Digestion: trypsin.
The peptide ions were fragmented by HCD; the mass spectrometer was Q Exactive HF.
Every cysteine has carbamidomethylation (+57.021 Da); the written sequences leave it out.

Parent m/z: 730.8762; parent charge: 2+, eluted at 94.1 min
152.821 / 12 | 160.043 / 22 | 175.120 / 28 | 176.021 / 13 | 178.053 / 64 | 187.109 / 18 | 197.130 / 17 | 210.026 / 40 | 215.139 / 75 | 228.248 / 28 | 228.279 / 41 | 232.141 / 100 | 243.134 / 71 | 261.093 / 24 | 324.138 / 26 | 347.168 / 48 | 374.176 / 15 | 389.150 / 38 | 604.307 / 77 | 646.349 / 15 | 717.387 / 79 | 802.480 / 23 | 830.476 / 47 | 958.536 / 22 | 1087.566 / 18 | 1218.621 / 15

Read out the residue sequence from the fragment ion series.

Given a precursor m/z of 730.8762 and a charge of 2+, the neutral mass equals 1459.738 Da.

y fragments, read from the C-terminus, starting with one water and one proton (19.018):
y1 175.120: +156.102 = R
y2 232.141: +57.021 = G
y3 347.168: +115.027 = perhaps D
y 604.307: +257.139 = maybe E + K, or R + T; order not shown
y 717.387: +113.080 = L/I
y 830.476: +113.089 = L/I
y 958.536: +128.060 = Q
y 1087.566: +129.030 = E
y 1218.621: +131.055 = M
Gap from the last y ion to MH+: 242.12 = maybe E + L/I, or K + N; order not shown

The b ladder begins at 1.007 (a proton) and is read from the N-terminus:
b2 243.134: +242.127 = maybe E + L/I, or K + N; order not shown
b3 374.176: +131.042 = M

These steps get as far as [gap 242.127]MEQLL[gap 257.139][gap 115.027]GR, leaving the gaps open. L is written for L/I.

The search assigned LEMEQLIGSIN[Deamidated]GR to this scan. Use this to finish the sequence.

242.127: LE, 242.127 by calculation
257.139: GSI, 257.138 by calculation
115.027: N[Deamidated], 115.027 by calculation
Calculated mass 1459.734 Da; observed 1459.738 Da.

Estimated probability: 99%
Peak identities: 175.120 y_1; 232.141 y_2; 347.168 y_3; 604.307 y_6; 717.387 y_7; 830.476 y_8; 958.536 y_9; 1087.566 y_10; 1218.621 y_11; 243.134 b_2; 374.176 b_3; 215.139 a_2; 261.093 internal EM; 389.150 internal MEQ